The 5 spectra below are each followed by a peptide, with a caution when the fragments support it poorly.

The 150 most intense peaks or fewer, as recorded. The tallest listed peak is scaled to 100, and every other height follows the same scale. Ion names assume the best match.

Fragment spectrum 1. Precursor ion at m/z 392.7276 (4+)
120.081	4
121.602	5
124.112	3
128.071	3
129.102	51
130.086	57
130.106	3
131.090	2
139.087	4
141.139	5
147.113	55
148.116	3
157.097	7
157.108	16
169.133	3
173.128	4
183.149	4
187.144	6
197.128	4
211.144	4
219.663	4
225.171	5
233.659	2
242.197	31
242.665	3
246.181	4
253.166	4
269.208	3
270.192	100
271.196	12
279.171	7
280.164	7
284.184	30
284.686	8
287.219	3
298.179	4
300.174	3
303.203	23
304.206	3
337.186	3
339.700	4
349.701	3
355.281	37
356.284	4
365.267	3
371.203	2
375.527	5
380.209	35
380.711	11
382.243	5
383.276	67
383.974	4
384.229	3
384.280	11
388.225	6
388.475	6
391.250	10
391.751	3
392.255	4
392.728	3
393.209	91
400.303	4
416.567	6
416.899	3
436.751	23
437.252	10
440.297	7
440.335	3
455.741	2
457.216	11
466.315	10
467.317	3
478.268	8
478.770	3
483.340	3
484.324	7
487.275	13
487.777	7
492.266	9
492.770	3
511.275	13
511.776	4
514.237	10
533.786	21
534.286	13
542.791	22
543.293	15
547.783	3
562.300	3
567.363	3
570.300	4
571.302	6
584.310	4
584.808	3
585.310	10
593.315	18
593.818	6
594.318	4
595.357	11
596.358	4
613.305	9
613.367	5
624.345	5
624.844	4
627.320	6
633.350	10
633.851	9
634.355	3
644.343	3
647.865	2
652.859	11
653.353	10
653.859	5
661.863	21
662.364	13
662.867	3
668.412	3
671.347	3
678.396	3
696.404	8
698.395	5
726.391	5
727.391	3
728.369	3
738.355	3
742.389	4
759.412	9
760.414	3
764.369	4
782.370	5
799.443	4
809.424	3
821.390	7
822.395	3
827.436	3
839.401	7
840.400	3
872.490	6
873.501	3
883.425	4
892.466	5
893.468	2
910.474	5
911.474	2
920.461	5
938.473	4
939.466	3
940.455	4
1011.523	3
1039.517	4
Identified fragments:
147.113 y1 +K
246.181 y2 +V
303.203 y3 +G
759.412 y7
380.209 y7²⁺
872.490 y8 +L
436.751 y8²⁺
478.268 y9²⁺ +T[-18.0106]
542.791 y10²⁺ +E
593.315 y11²⁺ +T
270.192 b2 +RL
383.276 b3 +L
484.324 b4 +T
242.665 b4²⁺
613.367 b5 +E
696.404 b6 +T[-18.0106]
384.229 b10³⁺
633.350 b11²⁺ +D
661.863 b12²⁺ +G
129.102 y1-H2O
130.086 y1-NH3
742.389 y7-NH3
371.203 y7-H2O²⁺
533.786 y10-H2O²⁺
584.310 y11-H2O²⁺
253.166 b2-NH3
365.267 b3-H2O
466.315 b4-H2O
233.659 b4-H2O²⁺
595.357 b5-H2O
298.179 b5-H2O²⁺
678.396 b6-H2O
339.700 b6-H2O²⁺
624.345 b11-H2O²⁺
652.859 b12-H2O²⁺
242.197 a2
355.281 a3
668.412 a6
388.225 precursor-H2O⁴⁺
388.475 precursor-NH3⁴⁺
392.728 precursor⁴⁺
157.097 internal GV
169.133 internal T[-18.0106]L-CO
197.128 internal T[-18.0106]L
457.216 internal GRQD
130.106 y1-H2O iso1
131.090 y1-NH3 iso1
148.116 y1 iso1
271.196 b2 iso1
304.206 y3 iso1
356.284 a3 iso1
380.711 y7²⁺ iso1
384.280 b3 iso1
437.252 y8²⁺ iso1
467.317 b4-H2O iso1
478.770 y9²⁺ iso1
534.286 y10-H2O²⁺ iso1
543.293 y10²⁺ iso1
584.808 y11-H2O²⁺ iso1
593.818 y11²⁺ iso1
594.318 y11²⁺ iso2
596.358 b5-H2O iso1
624.844 b11-H2O²⁺ iso1
633.851 b11²⁺ iso1
634.355 b11²⁺ iso2
662.364 b12²⁺ iso1
662.867 b12²⁺ iso2
760.414 y7 iso1
873.501 y8 iso1
Best candidate: RLLTET[-18.0106]LGRQDGVK, 0.60; else RLLTE[-18.0106]TLGRQDGVK, 0.30
The peaks do not settle the modification site.

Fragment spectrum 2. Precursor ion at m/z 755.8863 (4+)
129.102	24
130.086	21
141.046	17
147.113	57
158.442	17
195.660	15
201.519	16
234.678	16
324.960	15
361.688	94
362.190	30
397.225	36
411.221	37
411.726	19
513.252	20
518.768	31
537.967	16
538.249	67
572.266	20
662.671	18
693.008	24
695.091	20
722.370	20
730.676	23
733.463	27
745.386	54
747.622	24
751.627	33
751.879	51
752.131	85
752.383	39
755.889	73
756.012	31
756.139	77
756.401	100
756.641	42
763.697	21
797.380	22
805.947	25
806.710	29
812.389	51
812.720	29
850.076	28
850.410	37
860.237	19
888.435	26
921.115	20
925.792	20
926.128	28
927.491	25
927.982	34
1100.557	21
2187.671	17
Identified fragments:
147.113 y1 +K
733.463 y6
805.947 y14²⁺
927.491 y16²⁺ +NE
1100.557 y19²⁺ +TNM
538.249 b4
722.370 b6 +IA
361.688 b6²⁺
411.221 b7²⁺ +V
518.768 b9²⁺ +TN
812.389 b21³⁺
850.076 b22³⁺ +L
925.792 b24³⁺ +IN
129.102 y1-H2O
130.086 y1-NH3
751.627 precursor-NH3⁴⁺
755.889 precursor⁴⁺
362.190 b6²⁺ iso1
411.726 b7²⁺ iso1
751.879 precursor-NH3⁴⁺ iso1
752.131 precursor-NH3⁴⁺ iso2
752.383 precursor-NH3⁴⁺ iso3
756.139 precursor⁴⁺ iso1
812.720 b21³⁺ iso1
850.410 b22³⁺ iso1
926.128 b24³⁺ iso1
Best candidate: [+43.0058]-SNRHIAVTNMNEHSSRSHSVFLINVK, 0.30

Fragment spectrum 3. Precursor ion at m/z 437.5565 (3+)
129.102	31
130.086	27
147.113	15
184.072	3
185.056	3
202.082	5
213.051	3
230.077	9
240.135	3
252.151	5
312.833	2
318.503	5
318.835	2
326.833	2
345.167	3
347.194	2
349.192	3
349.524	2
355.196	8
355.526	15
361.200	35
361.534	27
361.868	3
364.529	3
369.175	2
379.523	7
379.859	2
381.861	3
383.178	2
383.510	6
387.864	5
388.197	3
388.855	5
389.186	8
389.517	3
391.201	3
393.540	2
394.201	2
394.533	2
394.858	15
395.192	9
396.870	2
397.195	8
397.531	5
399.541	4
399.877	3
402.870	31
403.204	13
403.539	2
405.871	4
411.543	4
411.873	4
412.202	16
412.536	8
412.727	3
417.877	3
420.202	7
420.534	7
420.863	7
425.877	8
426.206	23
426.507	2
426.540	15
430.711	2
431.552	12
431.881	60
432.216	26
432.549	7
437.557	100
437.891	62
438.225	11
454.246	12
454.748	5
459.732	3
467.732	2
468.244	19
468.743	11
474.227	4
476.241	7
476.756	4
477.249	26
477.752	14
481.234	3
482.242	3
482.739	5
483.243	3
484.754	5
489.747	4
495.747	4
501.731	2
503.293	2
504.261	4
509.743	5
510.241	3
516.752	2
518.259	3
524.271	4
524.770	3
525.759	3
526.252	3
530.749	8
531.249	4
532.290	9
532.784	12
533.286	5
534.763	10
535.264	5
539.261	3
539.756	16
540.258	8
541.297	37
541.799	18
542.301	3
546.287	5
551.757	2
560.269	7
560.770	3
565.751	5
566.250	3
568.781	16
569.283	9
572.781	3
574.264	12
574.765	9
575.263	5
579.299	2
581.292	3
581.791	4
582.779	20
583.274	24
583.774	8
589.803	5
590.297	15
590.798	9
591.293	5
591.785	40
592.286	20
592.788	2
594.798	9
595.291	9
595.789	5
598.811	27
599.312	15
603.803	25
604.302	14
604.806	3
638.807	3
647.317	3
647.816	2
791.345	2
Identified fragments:
147.113 y1 +K
347.194 y3 +AE
503.293 y4 +R
252.151 y4²⁺
484.754 y7²⁺ +RH[+57.0215]D
541.297 y8²⁺ +I
361.200 y8³⁺
598.811 y9²⁺ +D
399.541 y9³⁺
230.077 b2 +ND
482.739 b7²⁺
518.259 b8²⁺ +A
582.779 b9²⁺ +E
129.102 y1-H2O
130.086 y1-NH3
476.241 y7-NH3²⁺
532.290 y8-H2O²⁺
532.784 y8-NH3²⁺
589.803 y9-H2O²⁺
590.297 y9-NH3²⁺
213.051 b2-NH3
791.345 b6-NH3
474.227 b7-NH3²⁺
509.743 b8-NH3²⁺
574.264 b9-NH3²⁺
202.082 a2
431.552 precursor-H2O³⁺
431.881 precursor-NH3³⁺
437.557 precursor³⁺
579.299 internal DIRH[+57.0215]
361.534 y8³⁺ iso1
361.868 y8³⁺ iso2
399.877 y9³⁺ iso1
432.216 precursor-NH3³⁺ iso1
432.549 precursor-NH3³⁺ iso2
437.891 precursor³⁺ iso1
438.225 precursor³⁺ iso2
483.243 b7²⁺ iso1
510.241 b8-NH3²⁺ iso1
533.286 y8-NH3²⁺ iso1
541.799 y8²⁺ iso1
542.301 y8²⁺ iso2
574.765 b9-NH3²⁺ iso1
575.263 b9-NH3²⁺ iso2
590.798 y9-NH3²⁺ iso1
599.312 y9²⁺ iso1
Best candidate: NDIRH[+57.0215]DRAEK, 0.60; else NDIRHD[+57.0215]RAEK, 0.10
The peaks do not settle the modification site.

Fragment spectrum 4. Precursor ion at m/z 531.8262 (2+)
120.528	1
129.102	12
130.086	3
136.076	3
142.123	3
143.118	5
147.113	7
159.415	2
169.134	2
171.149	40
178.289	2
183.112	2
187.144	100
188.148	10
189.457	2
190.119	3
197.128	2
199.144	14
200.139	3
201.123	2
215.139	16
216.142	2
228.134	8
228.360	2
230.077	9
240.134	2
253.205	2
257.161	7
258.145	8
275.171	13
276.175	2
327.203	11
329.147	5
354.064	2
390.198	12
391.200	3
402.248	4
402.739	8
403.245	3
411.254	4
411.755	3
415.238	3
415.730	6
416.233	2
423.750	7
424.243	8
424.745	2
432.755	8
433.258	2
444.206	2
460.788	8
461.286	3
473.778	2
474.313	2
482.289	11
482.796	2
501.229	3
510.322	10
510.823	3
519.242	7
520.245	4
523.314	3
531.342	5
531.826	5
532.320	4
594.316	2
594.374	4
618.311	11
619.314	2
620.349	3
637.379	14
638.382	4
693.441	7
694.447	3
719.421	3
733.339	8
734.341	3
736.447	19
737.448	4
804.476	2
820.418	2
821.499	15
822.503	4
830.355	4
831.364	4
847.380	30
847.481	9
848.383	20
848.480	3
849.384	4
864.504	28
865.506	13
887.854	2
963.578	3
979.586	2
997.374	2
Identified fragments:
147.113 y1 +K
474.313 y3 +RK[+43.0058]
637.379 y4 +Y
736.447 y5 +V
864.504 y6 +Q
432.755 y6²⁺
963.578 y7 +V
482.289 y7²⁺
199.144 b2 +VV
327.203 b3 +Q
129.102 y1-H2O
130.086 y1-NH3
620.349 y4-NH3
719.421 y5-NH3
847.481 y6-NH3
424.243 y6-NH3²⁺
473.778 y7-NH3²⁺
171.149 a2
523.314 precursor-NH3²⁺
531.826 precursor²⁺
391.200 internal QVY
136.076 imm. Y
424.745 y6-NH3²⁺ iso1
433.258 y6²⁺ iso1
638.382 y4 iso1
737.448 y5 iso1
848.480 y6-NH3 iso1
865.506 y6 iso1
Best candidate: VVQVYRK[+43.0058]K, 0.90

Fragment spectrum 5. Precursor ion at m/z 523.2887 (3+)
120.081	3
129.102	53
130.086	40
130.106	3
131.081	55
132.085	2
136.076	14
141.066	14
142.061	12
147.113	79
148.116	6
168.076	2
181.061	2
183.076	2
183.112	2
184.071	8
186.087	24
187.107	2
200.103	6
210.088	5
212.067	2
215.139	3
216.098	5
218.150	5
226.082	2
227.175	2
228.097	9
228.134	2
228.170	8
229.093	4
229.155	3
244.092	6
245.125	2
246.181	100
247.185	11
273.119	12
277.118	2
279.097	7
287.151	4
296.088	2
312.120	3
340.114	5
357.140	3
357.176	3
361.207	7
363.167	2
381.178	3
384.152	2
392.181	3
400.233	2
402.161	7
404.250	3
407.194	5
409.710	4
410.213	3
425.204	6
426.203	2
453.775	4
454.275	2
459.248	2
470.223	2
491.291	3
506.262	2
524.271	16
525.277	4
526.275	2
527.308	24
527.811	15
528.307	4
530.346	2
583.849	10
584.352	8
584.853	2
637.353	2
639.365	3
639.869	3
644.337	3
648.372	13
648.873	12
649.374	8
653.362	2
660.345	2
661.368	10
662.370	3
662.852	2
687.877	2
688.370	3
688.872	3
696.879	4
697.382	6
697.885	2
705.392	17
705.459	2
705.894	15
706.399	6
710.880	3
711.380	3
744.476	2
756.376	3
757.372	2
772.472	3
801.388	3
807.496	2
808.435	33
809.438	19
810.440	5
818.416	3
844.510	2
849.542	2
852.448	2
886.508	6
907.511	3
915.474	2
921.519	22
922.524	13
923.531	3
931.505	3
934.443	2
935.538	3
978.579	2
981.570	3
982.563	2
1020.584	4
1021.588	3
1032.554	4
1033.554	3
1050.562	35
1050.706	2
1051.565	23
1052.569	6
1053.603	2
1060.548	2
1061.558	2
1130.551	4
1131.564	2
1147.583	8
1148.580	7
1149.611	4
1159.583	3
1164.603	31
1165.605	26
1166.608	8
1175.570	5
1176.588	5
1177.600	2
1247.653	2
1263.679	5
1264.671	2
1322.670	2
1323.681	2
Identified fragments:
147.113 y1 +K
246.181 y2 +V
361.207 y3 +D
637.353 y5 +IY
453.775 y7²⁺ +RL
1053.603 y8 +F
527.308 y8²⁺
583.849 y9²⁺ +L
648.372 y10²⁺ +E
705.392 y11²⁺ +N
273.119 b2 +[+57.0215]-TN
402.161 b3 +E
818.416 b6 +LFR
409.710 b6²⁺
931.505 b7 +L
1322.670 b10 +IYD
129.102 y1-H2O
130.086 y1-NH3
228.170 y2-H2O
229.155 y2-NH3
506.262 y4-H2O
639.365 y10-H2O²⁺
696.879 y11-NH3²⁺
384.152 b3-H2O
801.388 b6-NH3
131.081 a1
245.125 a2
216.098 internal NE-CO
226.082 internal NE-H2O
227.175 internal LI
244.092 internal NE
279.097 internal YD
357.176 internal NEL
392.181 internal IYD
530.346 internal LFRL
120.081 imm. F
136.076 imm. Y
130.106 y1-H2O iso1
132.085 a1 iso1
148.116 y1 iso1
247.185 y2 iso1
410.213 b6²⁺ iso1
454.275 y7²⁺ iso1
527.811 y8²⁺ iso1
584.352 y9²⁺ iso1
584.853 y9²⁺ iso2
639.869 y10-H2O²⁺ iso1
648.873 y10²⁺ iso1
649.374 y10²⁺ iso2
697.382 y11-NH3²⁺ iso1
697.885 y11-NH3²⁺ iso2
705.894 y11²⁺ iso1
706.399 y11²⁺ iso2
1323.681 b10 iso1
Best candidate: [+57.0215]-TNELFRLIYDVK, 0.90

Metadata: Sample from Trichoplusia ni. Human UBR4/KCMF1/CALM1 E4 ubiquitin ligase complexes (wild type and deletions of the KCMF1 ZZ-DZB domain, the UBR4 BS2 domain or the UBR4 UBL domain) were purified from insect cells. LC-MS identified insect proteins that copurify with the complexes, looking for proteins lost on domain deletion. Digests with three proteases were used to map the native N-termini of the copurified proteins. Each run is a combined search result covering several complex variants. Recorded for this sample: strain: High Five cells; material: purified recombinant human UBR4/KCMF1/CALM1 complex with copurified insect proteins; extract: HisTrap affinity and size-exclusion purification. Proteolysis: trypsin. Acquisition details: instrument Orbitrap Exploris 480, fragmentation HCD.